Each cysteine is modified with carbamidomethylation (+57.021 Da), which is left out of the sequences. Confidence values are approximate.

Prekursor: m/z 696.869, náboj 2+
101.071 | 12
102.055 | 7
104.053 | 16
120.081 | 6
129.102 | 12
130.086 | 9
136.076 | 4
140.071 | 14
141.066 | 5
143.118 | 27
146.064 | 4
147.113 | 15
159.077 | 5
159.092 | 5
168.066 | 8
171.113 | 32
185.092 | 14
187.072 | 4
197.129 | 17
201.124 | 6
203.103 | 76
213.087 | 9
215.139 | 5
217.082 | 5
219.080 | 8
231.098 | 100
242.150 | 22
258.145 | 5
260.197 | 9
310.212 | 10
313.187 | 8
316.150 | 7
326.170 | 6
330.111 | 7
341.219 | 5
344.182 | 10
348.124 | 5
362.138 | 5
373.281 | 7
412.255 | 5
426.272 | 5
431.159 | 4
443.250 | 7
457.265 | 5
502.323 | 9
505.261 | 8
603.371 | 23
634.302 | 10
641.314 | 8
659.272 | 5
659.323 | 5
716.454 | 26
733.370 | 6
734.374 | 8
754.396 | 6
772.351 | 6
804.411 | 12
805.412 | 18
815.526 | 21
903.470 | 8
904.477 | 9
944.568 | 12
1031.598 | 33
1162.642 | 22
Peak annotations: {"E immonium": 102.055, "M immonium": 104.053, "y(1)-H2O": 129.102, "y(1)-NH3": 130.086, "y(1)": 147.113, "internal-LT-H2O": 197.129, "a(2)": 203.103, "b(2)-H2O": 213.087, "internal-LT": 215.139, "internal-SE": 217.082, "internal-MS": 219.080, "b(2)": 231.098, "y(2)": 260.197, "internal-SEV": 316.150, "internal-LTE-H2O": 326.170, "internal-EMS-H2O": 330.111, "internal-LTE": 344.182, "internal-EMS": 348.124, "b(3)": 362.138, "y(3)": 373.281, "b(4)-H2O": 431.159, "internal-EVLT": 443.250, "internal-LTEI": 457.265, "y(4)": 502.323, "y(5)": 603.371, "b(6)-H2O": 659.272, "y(6)": 716.454, "b(7)-H2O": 772.351, "y(7)": 815.526, "y(8)": 944.568, "y(9)": 1031.598, "y(10)": 1162.642}
Peptide call: TEMSEVLTEILK
Match confidence: near certain, 99%
Elemental formula: C60H105N13O22S
Calculated mass: 1391.7218 Da
Matched intensity: 63%
Cleavages seen: 10 of 11
Measured neutral mass: 1391.723 Da
Residues whose order the peaks leave open: T1-E2
Apparently also in the isolation window: GIAVALAQTGLSVVAVETQEK [z=3] - b(2) 171.113, b(3) 242.150, b(4) 341.219, b(5) 412.255, y(4) 505.261, y(5) 634.302, y(6) 733.370, y(7) 804.411

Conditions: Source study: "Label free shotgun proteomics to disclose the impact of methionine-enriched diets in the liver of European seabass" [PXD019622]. The specimen is from Dicentrarchus labrax. Liver protein extracted in urea/thiourea/CHAPS, 2-D cleanup, SP3 preparation, Trypsin/LysC digestion; nanoLC on 50 cm C18 EASY-Spray column coupled to Q Exactive, positive DDA top-10 HCD; TOP3 precursor-intensity label-free quantification. Recorded for this sample: material: liver; time: 85 days of feeding. Proteins were proteolysed with trypsin. MS/MS acquired on Q Exactive.